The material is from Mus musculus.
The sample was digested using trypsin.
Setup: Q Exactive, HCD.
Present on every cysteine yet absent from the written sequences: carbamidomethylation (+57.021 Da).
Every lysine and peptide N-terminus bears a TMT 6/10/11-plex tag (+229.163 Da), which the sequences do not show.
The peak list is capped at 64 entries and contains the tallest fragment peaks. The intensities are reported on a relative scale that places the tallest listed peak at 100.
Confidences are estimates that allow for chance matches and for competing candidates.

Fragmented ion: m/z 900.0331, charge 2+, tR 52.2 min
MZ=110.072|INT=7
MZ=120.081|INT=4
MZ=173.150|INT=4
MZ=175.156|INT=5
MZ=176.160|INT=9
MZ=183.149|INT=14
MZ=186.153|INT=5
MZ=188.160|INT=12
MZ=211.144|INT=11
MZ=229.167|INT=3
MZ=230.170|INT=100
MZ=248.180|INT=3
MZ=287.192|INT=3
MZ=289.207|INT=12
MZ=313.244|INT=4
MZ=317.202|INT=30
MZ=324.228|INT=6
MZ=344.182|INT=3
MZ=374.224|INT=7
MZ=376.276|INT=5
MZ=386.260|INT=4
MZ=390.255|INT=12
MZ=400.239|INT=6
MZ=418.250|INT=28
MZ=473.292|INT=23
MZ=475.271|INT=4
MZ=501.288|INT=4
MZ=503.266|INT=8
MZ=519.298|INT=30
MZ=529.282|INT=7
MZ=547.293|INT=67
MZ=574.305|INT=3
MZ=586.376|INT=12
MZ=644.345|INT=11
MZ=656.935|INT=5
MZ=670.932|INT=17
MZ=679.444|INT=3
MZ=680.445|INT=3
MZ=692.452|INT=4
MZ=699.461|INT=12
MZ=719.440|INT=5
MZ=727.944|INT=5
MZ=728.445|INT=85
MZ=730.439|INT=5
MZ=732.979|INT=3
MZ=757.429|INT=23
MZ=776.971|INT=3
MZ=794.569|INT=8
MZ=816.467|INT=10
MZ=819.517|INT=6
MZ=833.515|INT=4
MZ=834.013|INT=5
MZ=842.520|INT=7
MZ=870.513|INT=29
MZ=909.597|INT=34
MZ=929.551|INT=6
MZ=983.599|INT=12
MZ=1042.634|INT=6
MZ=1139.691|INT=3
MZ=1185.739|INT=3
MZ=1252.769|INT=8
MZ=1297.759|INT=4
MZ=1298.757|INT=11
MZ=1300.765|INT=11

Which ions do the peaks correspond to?
m/z 344.182: y3 +PID
m/z 816.467: y5 +KD
m/z 929.551: y6 +I
m/z 1042.634: y7 +L
m/z 1252.769: y9 +PI
m/z 317.202: b1 +S
m/z 418.250: b2 +T
m/z 547.293: b3 +E
m/z 644.345: b4 +P
m/z 757.429: b5 +I
m/z 870.513: b6 +L
m/z 983.599: b7 +I
m/z 670.932: b8 2+ +K
m/z 728.445: b9 2+ +D
m/z 776.971: b10 2+ +P
m/z 833.515: b11 2+ +I
m/z 400.239: b2-H2O
m/z 529.282: b3-H2O
m/z 719.440: b9-H2O 2+
m/z 289.207: a1
m/z 390.255: a2
m/z 519.298: a3
m/z 842.520: a6
m/z 183.149: int. PI-CO
m/z 211.144: int. PI
m/z 324.228: int. PIL
m/z 473.292: int. KD
m/z 586.376: int. IKD
m/z 699.461: int. LIKD
m/z 794.569: int. PILIK
m/z 909.597: int. PILIKD
m/z 230.170: cleaved tag
m/z 834.013: b11 2+ isotope

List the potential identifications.
STEPILIKDPID
Match probability: 0.99